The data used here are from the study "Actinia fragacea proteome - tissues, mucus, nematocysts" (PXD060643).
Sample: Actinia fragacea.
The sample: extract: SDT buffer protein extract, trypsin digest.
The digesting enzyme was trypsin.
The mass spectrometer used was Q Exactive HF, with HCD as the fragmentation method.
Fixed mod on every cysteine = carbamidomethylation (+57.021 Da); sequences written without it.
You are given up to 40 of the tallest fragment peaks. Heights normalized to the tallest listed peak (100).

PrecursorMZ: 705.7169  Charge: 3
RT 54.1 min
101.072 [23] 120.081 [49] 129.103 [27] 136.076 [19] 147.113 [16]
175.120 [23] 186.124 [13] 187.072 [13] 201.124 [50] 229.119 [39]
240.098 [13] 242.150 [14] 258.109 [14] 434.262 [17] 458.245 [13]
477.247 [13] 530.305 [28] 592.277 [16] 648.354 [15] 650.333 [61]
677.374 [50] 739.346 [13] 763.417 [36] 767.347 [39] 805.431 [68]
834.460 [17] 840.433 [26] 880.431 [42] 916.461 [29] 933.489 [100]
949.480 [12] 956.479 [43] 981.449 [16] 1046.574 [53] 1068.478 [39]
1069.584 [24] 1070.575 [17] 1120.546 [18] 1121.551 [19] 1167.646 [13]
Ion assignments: imm. Q (101.072) | imm. F (120.081) | y(1) (175.120) | b(2) (186.124) | internal-LS (201.124) | internal-QL (242.150) | y(4) (530.305) | y(5) (677.374) | y(6) (805.431) | y(7)-NH3 (916.461) | y(7) (933.489) | b(9) (956.479) | y(8) (1046.574)
Possible peptides:
- GKGQLSQEQIIQQFNQLR (0.90)
Monoisotopic mass: 2114.1232 Da
Explained intensity: 47%
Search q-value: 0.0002
Observed mass: 2114.129 Da
Stretches of unproven order: G1-K2, G3-Q9, N15-L17
Probable co-eluting peptide: ADAPHFQIIGNDAITDSTVK, charge 3, m/z 705.03; its peaks: y(1) (147.113) | b(2) (187.072) | b(3) (258.109) | y(4) (434.262) | y(6) (650.333) | y(7) (763.417) | b(7) (767.347) | y(8) (834.460) | b(8) (880.431) | y(9) (949.480) | y(11) (1120.546)